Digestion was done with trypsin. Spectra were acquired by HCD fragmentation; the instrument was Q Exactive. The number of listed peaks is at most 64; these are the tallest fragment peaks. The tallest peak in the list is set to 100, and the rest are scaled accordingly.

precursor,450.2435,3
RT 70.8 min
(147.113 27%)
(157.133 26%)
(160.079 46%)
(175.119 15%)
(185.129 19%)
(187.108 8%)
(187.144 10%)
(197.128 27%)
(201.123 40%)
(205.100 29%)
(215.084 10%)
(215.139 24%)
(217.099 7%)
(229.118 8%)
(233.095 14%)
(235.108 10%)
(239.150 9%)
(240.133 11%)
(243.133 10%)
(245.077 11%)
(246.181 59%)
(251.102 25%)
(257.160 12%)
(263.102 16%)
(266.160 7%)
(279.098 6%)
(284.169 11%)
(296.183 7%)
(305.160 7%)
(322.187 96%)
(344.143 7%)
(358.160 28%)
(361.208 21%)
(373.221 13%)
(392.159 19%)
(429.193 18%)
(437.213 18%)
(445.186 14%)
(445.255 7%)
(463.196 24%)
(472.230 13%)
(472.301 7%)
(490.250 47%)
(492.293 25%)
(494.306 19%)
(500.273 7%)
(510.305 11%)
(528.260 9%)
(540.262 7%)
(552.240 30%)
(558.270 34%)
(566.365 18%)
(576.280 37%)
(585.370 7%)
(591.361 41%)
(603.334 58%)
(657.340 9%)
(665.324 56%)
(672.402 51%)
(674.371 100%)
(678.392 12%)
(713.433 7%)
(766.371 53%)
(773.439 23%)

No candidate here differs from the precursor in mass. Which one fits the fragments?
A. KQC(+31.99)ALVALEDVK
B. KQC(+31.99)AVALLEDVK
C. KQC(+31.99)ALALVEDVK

Choice A (KQC(+31.99)ALVALEDVK). b and y ion matches: 11 for A, 8 for B and 9 for C.

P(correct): 90%
Interpreted peaks:
y1 147.113
b2-18 239.150
b2-17 240.133
y2 246.181
b2 257.160
internal EDV 344.143
internal LED 358.160
y3 361.208
b3 392.159
b4-18 445.186
b4 463.196
y4 490.250
b5-18 558.270
b5 576.280
y5 603.334
b6-18 657.340
y6 674.371
y7 773.439